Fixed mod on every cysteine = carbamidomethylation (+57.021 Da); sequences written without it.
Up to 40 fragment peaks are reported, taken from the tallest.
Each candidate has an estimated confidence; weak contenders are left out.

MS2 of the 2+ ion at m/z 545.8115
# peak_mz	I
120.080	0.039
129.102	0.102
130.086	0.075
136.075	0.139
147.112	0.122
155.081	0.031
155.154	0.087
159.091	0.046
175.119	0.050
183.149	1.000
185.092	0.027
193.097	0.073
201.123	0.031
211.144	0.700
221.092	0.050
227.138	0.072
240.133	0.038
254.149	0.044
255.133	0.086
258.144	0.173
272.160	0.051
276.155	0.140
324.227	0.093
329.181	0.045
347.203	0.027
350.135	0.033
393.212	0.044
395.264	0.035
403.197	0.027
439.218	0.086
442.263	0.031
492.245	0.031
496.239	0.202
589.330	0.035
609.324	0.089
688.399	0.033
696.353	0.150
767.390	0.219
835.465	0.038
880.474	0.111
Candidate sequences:
  [Delta:H(2)C(2)]-LALASLGYEK	85%
Mods: an acetaldehyde adduct on the N-terminus | Calculated mass: 1089.6070 Da | Explained intensity: 84% | Backbone bonds with an ion: 8 of 9 | Source protein: Programmed cell death 6-interacting protein (PDCD6IP, Q8WUM4) | Residues: 111-120 | Taxon: Homo sapiens | Measured neutral mass: 1089.608 Da
Peak assignments:
129.102 → y1-H2O
130.086 → y1-NH3
136.075 → immonium Y
147.112 → y1
183.149 → a2
193.097 → internal-GY-CO
201.123 → internal-SL
211.144 → b2
221.092 → internal-GY
254.149 → internal-LAS-H2O
258.144 → y2-H2O
272.160 → internal-LAS
276.155 → y2
324.227 → b3
329.181 → internal-ASLG
350.135 → internal-GYE
395.264 → b4
439.218 → y3
496.239 → y4
609.324 → y5
696.353 → y6
767.390 → y7
880.474 → y8

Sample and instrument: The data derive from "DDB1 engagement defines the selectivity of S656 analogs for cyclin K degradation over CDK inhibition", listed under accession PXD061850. Species of origin: Homo sapiens. Sample details: strain: OCI-AML5; material: cells. Proteins were digested with trypsin. Acquired on Q Exactive HF with HCD.